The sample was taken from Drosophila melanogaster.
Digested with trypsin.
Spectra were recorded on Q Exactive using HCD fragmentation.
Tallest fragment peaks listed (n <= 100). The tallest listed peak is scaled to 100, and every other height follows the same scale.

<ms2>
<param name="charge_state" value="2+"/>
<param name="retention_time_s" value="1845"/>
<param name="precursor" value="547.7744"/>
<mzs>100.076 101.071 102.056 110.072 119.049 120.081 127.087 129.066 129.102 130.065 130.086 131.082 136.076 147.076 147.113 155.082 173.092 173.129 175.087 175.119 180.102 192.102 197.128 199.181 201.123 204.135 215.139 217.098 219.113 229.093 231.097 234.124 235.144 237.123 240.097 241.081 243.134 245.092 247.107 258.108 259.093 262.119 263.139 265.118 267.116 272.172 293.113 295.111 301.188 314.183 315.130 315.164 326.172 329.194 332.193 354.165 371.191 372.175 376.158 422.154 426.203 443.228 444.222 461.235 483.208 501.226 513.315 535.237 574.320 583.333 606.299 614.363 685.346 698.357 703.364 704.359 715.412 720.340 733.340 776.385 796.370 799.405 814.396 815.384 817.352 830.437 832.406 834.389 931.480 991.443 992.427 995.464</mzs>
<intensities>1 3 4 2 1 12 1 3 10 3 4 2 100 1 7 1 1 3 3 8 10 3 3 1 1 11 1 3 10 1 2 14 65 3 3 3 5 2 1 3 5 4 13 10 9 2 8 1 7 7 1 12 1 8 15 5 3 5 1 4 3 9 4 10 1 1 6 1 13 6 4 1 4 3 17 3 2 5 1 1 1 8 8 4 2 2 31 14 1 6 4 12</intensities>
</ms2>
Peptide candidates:
1. VYEELEQGK [0.99]
Mods: none
Calculated monoisotopic mass: 1093.5292 Da
Observed mass: 1093.534 Da
Explained peaks:
ion	m/z
y1	147.11
y2	204.14
y3	332.19
y4	461.24
y5	574.32
y6	703.36
y7	832.41
y8	995.46
b2	263.14
y1-H2O	129.10
y1-NH3	130.09
y3-H2O	314.18
y3-NH3	315.16
y4-H2O	443.23
y6-H2O	685.35
y7-H2O	814.40
y7-NH3	815.38
a2	235.14
int(EL-CO)	215.14
int(EE-CO)	231.10
int(EQ-H2O)	240.10
int(EE-H2O)	241.08
int(EL)	243.13
int(EQ)	258.11
int(EE)	259.09
int(YE-CO)	265.12
int(YE)	293.11
int(EQG)	315.13
int(EEL-H2O)	354.17
int(LEQ)	371.19
int(EEL)	372.18
int(YEE)	422.15
int(YEEL)	535.24
imm. Q	101.07
imm. E	102.06
imm. Y	136.08